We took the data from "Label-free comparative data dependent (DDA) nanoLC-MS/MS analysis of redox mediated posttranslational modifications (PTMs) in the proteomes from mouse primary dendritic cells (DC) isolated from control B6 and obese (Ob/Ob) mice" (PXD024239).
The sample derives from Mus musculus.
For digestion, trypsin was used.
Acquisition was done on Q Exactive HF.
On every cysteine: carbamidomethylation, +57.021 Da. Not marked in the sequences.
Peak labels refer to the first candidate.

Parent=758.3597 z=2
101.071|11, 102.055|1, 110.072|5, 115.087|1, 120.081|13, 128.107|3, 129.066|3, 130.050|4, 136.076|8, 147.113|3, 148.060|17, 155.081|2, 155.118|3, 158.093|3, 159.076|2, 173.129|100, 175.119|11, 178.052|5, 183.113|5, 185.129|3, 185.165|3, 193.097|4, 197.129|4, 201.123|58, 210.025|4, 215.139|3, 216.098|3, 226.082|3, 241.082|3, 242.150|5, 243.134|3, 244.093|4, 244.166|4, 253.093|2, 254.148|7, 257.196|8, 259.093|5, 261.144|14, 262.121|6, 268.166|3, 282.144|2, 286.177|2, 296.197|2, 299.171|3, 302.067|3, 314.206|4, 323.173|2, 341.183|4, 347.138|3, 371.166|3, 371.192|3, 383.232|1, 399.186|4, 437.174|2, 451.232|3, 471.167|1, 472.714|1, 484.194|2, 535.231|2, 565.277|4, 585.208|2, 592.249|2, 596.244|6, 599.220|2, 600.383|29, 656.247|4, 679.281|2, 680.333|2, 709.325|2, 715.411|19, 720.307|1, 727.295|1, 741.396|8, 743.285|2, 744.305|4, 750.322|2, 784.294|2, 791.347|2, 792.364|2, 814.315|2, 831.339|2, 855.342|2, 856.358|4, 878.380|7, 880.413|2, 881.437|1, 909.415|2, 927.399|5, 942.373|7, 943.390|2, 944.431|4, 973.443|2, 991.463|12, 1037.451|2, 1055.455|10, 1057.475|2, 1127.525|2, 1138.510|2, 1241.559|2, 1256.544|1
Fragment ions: 148.060: y1 +E, 261.144: y2 +I, 201.123: b2 +TV, 314.206: b3 +L, 1127.525: b11, 130.050: y1-H2O, 243.134: y2-H2O, 371.192: y3-H2O, 680.333: y6-CH4SO, 1138.510: y11-CH4SO, 183.113: b2-H2O, 296.197: b3-H2O, 383.232: b4-H2O, 173.129: a2, 347.138: M[Oxidation]AQ internal, 471.167: ADHM[Oxidation] internal, 484.194: HM[Oxidation]AQ internal, 101.071: immonium Q, 102.055: immonium E, 110.072: immonium H
Possible sequences: {"TVLSANADHM[Oxidation]AQIE": "55%", "something unlisted": "45%"}
Observed mass: 1514.705 Da